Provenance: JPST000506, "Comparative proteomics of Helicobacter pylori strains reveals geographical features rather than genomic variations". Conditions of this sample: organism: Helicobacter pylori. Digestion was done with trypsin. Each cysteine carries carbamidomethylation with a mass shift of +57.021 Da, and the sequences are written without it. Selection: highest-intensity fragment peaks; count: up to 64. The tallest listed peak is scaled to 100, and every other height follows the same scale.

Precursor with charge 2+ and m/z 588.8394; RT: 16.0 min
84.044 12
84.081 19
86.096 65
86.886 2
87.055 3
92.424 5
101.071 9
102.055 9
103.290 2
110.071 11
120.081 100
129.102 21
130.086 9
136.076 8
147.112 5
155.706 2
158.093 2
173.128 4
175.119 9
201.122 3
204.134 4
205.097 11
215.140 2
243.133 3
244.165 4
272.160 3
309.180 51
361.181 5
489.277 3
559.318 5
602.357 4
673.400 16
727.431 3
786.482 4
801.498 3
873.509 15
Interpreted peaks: 84.044 [imm E-H2O], 84.081 [imm K-NH3], 86.096 [imm L/I], 102.055 [imm E], 120.081 [imm F], 158.093 [y1-NH3], 173.128 [int(SL-CO)], 175.119 [y1], 201.122 [int(SL)], 205.097 [b2], 272.160 [int(SLA)], 361.181 [y3], 489.277 [y4], 602.357 [y5], 673.400 [y6], 786.482 [y7], 873.509 [b9]
Hits:
1. FGVSLALKGER	0.99
Calculated mass: 1175.6663 Da
Precursor error: -1.7 ppm
Explained intensity: 66%
Cleavages seen: 8 of 10
Organism: Helicobacter pylori
Order taken from the database: F1-G2, V3-S4